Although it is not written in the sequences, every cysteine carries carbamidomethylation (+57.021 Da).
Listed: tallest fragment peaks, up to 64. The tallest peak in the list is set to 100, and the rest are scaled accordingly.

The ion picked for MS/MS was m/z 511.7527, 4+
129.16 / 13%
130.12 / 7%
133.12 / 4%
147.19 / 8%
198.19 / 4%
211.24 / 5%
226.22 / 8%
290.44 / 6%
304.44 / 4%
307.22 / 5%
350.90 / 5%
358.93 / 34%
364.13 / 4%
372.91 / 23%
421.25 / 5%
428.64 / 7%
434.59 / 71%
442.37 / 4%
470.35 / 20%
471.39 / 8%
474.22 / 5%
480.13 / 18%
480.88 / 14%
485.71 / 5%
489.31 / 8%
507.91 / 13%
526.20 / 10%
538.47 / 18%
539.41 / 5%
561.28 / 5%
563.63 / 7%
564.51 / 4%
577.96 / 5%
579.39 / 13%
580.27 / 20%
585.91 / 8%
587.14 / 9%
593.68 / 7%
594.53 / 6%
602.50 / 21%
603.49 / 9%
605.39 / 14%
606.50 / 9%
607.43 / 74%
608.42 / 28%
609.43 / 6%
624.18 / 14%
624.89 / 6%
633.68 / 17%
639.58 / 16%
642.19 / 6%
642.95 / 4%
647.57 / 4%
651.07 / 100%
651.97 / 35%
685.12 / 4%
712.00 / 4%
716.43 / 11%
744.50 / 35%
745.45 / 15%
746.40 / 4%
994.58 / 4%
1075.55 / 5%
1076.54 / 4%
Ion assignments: 651.07 is b11^2; 607.43 is y9^2; 434.59 is b11^3; 744.50 is y11^2 or y5; 358.93 is b9^3; 372.91 is y5^2 or y9-98^3; 624.18 is b15^3; 587.14 is b10^2
Suggested sequence: MALIKCISRVQET(+79.97)MQR (65%); MALIKCIS(+79.97)RVQETMQR (15%); something else (20%)
Precursor neutral mass: 2042.982 Da

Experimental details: Organism(s): Homo sapiens. The study asks how Tousled-like kinases TLK1 and TLK2 are recruited to damaged chromatin. This dataset holds tandem affinity purification mass spectrometry of tagged wild-type TLK1 and TLK2 expressed in HEK293T cells to identify their interaction partners. Recorded for this sample: strain: HEK293T; material: cell lysate, soluble fraction; genotype: overexpression of SFB-tagged TLK1 wild type; treatment: bait SFB-TLK1; time: 24 hours after transfection; medium: DMEM with 10% fetal bovine serum; extract: tandem affinity purification (streptavidin, S-protein). The instrument in this experiment was Orbitrap Fusion. The fragment scans are low resolution (about ±0.5 m/z).